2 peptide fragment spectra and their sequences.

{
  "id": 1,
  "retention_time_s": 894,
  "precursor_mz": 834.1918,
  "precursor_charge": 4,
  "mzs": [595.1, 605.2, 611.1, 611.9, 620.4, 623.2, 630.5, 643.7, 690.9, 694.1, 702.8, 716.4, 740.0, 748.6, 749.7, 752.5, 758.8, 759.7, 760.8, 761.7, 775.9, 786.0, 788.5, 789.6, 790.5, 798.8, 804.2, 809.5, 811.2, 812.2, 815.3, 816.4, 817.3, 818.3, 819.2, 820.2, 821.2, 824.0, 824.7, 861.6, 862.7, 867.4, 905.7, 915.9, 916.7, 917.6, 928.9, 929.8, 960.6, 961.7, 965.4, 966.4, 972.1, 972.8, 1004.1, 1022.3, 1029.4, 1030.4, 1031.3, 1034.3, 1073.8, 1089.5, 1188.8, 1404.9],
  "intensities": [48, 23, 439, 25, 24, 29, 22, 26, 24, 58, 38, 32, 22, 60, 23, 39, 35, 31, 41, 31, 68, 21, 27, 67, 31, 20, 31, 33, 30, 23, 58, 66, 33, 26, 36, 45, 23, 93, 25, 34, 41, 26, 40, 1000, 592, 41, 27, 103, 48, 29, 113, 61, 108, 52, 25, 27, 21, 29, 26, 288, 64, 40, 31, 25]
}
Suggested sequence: SFWQAQLVEVSEVPPDPTVFKNHQLPLAR at M+1
Match confidence: good, 85%
Lower-ranked matches: SFWQAQLVEVSEVPPDPTVFKN[Deamidated]HQLPLAR - speculative, 10%
Either deamidation, or the instrument picked a heavier isotope.
Formula: C154H234N40O43; Intensity explained: 40%; Source protein: Transcription factor CBF/NF-Y/archaeal histone domain-containing protein (CHLRE_12g556400v5, A0A2K3D5T2); Position in protein: 28-56; Organism: Chlamydomonas reinhardtii
Annotated peaks for the first candidate: 915.9 -> y16++, 611.1 -> y16+++, 965.4 -> y17++, 748.6 -> b6, 960.6 -> b8, 1089.5 -> b9, 861.6 -> b7, 1188.8 -> b10, 961.7 -> b8 13C, 1404.9 -> b12, 620.4 -> b5, 749.7 -> b6 13C

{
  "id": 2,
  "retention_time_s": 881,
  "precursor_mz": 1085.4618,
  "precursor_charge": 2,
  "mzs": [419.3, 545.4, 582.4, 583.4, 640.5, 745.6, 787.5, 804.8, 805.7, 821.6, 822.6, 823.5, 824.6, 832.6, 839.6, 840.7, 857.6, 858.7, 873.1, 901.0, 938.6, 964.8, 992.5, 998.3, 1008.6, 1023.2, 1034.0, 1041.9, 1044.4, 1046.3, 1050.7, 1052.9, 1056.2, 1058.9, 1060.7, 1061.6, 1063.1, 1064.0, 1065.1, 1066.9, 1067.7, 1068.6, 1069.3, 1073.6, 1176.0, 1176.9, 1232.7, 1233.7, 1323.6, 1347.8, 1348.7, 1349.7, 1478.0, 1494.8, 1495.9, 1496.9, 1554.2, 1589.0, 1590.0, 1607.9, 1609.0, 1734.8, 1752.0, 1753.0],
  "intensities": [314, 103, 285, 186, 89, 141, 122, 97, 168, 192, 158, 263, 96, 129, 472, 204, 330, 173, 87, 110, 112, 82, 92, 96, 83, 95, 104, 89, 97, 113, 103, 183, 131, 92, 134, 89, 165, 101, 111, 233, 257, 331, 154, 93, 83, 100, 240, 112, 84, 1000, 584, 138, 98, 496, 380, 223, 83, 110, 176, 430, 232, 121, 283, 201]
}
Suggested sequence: STC[Carbamidomethyl]DVLFN[Deamidated]GDNNSYYPFR
Match confidence: good, 90%
Formula: C95H132N24O33S; Error: -0.9 ppm; Intensity explained: 44%; Source protein: Pherophorin domain-containing protein (CHLRE_04g221450v5, A0A2K3DUA6); Position in protein: 265-282; Organism: Chlamydomonas reinhardtii
Annotated peaks: 1347.8 -> y11, 1348.7 -> y11 13C, 1494.8 -> y12, 1607.9 -> y13, 1495.9 -> y12 13C, 419.3 -> y3, 582.4 -> y4, 823.5 -> b7, 1232.7 -> y10, 1609.0 -> y13 13C, 745.6 -> y5, 1060.7 -> y8, 832.6 -> y6, 1734.8 -> b15-NH3, 938.6 -> b8, 1233.7 -> y10 13C, 545.4 -> b5-H2O, 824.6 -> b7 13C, 1061.6 -> y8 13C

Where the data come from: Taxon: Chlamydomonas reinhardtii. The study asks how light perception leads to photoprotective qE responses in Chlamydomonas reinhardtii and shows that CONSTANS and NF-Y transcription factors form a complex regulated by the SPA1/COP1 E3 ubiquitin ligase. This single run is a gel band from an anti-FLAG co-immunoprecipitation of NF-YB–Venus–3xFLAG from a complemented nfyb-1 strain after high-light treatment, used to identify interacting partners such as NF-YC. Cells after 1 h high light disrupted by airbrush, Triton X-100 solubilised; FLAG (M2) immunoprecipitation, 3xFLAG peptide elution, SDS-PAGE, in-gel trypsin digestion; LC-MS/MS on Orbitrap Elite; Mascot search against Chlamydomonas genome v5.5. Protease for the digest: trypsin. The peptide ions were fragmented by CID. The fragment scans are low resolution (about ±0.5 m/z).